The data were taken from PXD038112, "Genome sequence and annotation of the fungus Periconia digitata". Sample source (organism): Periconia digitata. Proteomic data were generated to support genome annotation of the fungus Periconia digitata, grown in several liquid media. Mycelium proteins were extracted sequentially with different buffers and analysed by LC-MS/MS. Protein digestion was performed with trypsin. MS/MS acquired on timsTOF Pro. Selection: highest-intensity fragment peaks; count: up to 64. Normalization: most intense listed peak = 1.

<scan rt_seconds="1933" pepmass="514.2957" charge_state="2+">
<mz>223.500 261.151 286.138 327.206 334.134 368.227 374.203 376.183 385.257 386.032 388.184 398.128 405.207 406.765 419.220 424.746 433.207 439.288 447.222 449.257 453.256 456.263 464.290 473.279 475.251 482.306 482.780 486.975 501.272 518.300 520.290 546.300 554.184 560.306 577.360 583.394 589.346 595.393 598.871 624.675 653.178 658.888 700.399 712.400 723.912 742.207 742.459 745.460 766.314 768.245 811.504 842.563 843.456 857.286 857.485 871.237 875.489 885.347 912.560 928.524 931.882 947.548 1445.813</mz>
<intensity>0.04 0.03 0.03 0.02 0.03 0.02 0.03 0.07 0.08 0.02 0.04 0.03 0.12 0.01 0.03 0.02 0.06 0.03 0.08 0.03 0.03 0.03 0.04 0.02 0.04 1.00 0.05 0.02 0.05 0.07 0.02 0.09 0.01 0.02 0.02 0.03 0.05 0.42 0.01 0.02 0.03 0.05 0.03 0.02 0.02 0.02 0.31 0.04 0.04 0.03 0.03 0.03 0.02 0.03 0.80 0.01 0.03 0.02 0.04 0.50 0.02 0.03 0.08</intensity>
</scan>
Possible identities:
- VADFLPPLR: 0.99
Modifications: none | Calculated monoisotopic mass: 1026.5862 Da | Precursor mass error: -9.1 ppm | Source protein: CAP-Gly domain-containing protein (PDIGIT_LOCUS1125, A0A9W4XPQ8) | Residues whose order the peaks leave open: P7-R9
Fragment matches:
286.138,b3+
368.227,y3-NH3+
376.183,internal DFL
385.257,y3+
433.207,b4+
447.222,internal ADFL
482.306,y4+
518.300,a5+
546.300,b5+
595.393,y5+
742.459,y6+
857.485,y7+
928.524,y8+